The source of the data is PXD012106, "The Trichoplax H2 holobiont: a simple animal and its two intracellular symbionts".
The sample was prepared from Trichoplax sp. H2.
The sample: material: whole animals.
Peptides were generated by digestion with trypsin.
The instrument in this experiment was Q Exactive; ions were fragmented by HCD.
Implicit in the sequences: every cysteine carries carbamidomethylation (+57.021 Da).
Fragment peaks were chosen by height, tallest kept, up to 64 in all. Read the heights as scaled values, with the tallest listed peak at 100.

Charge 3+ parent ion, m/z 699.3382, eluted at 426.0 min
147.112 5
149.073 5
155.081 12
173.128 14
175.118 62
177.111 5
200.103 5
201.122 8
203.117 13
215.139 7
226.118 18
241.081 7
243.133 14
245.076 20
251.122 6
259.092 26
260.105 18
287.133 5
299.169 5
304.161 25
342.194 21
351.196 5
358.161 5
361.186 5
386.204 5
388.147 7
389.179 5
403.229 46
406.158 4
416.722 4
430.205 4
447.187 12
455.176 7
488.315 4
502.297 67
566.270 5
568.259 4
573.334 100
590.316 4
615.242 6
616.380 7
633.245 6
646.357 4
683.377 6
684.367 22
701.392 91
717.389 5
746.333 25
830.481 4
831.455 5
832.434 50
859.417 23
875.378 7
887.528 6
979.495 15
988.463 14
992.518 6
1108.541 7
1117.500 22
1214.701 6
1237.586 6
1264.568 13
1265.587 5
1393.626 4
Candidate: GPAYDELIEEFMQAVVER
Estimated probability: 99%
Chemical formula: C93H142N22O31S
Precursor error: -0.2 ppm
Intensity explained: 85%
Residues whose order the peaks leave open: G1-P2, D5-E6
What each peak is:
y1	175.118
y2	304.161
y3	403.229
y4	502.297
y5	573.334
y6	701.392
y6++	351.196
y7	832.434
y7++	416.722
y8	979.495
y9	1108.541
y10	1237.586
b2	155.081
b3	226.118
b4	389.179
b6	633.245
b7	746.333
b8	859.417
b9	988.463
b10	1117.500
b11	1264.568
y2-NH3	287.133
y3-NH3	386.204
y6-H2O	683.377
y6-NH3	684.367
y6-H2O++	342.194
b6-H2O	615.242
a4	361.186
internal QA	200.103
internal EL-CO	215.139
internal EE-H2O	241.081
internal EL	243.133
internal DE	245.076
internal EE	259.092
internal MQ	260.105
internal QAV	299.169
internal DEL	358.161
internal EEF-H2O	388.147
internal EEF	406.158
internal PAYD	447.187
Looks chimeric with: ISDTDTLHDVISALQSILR, charge 3, m/z 699.71; its peaks: b2 201.122, y4 488.315, y5 616.380, y8 887.528, y11 1214.701